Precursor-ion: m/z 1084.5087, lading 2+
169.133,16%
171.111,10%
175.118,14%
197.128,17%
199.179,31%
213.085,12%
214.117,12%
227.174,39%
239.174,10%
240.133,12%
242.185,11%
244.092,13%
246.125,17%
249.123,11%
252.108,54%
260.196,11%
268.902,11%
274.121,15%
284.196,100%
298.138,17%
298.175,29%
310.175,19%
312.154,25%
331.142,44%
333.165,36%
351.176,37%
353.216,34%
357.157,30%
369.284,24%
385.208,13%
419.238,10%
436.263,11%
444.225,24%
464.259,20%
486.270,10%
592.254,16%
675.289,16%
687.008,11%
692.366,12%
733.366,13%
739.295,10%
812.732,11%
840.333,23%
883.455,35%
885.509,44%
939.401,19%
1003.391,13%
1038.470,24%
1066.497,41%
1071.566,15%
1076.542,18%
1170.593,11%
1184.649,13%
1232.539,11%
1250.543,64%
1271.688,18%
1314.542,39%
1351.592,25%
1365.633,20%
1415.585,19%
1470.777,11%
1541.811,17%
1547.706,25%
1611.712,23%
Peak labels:
199.179	a2
227.174	b2
284.196	b3
298.175	internal PVT
312.154	internal PDV
331.142	internal GLC[Carbamidomethyl]
357.157	internal C[Carbamidomethyl]PV
444.225	internal LGLC[Carbamidomethyl]
592.254	y5
675.289	y6-CH4SO
739.295	y6
840.333	y7
939.401	y8-CH4SO
1003.391	y8
1038.470	y9-CH4SO
1250.543	y11-CH4SO
1314.542	y11
1351.592	y12-CH4SO
1415.585	y12
1547.706	y14-CH4SO
1611.712	y14
Proposed peptide: LLGLC[Carbamidomethyl]PVTPDVYTM[Oxidation]NSDEK
Certainty: 0.75
Not ruled out: LLGIC[Carbamidomethyl]PVTPDVYTM[Oxidation]NSDEK [0.20]
Neutral mass: 2167.003 Da

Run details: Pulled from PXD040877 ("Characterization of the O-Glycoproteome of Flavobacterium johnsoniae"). Organism(s): Flavobacterium johnsoniae UW101. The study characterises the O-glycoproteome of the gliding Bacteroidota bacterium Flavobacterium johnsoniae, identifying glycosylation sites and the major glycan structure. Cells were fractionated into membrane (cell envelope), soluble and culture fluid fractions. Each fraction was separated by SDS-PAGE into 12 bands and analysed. Recorded for this sample: strain: UW101; material: soluble fraction; extract: SDS-PAGE gel bands, trypsin digest. The proteins underwent trypsin digestion. These spectra were measured on Orbitrap Fusion Lumos.